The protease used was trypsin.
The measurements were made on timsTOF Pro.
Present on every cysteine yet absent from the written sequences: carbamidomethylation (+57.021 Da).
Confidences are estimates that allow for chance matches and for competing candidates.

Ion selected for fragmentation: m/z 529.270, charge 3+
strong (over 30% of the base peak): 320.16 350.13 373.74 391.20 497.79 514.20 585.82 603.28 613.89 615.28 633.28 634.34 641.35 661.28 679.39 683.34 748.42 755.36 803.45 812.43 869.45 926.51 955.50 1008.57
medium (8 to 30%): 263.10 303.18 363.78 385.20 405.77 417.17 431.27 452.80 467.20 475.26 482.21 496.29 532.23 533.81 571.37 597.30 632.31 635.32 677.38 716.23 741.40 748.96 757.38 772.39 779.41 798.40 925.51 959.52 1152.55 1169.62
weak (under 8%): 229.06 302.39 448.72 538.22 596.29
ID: TDAEPFIATFAM[+15.9949]KK
Confidence in the match: 0.90
Runners-up: none in contention
Molecular formula: C72H112N16O22S
Bonds covered: 4 of 13
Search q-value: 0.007
Precursor neutral mass: 1584.788 Da
Peak identities: 741.40 is y6+ | 812.43 is y7+ | 925.51 is y8+ | 1169.62 is y10+ | 417.17 is b4+ | 661.28 is b6+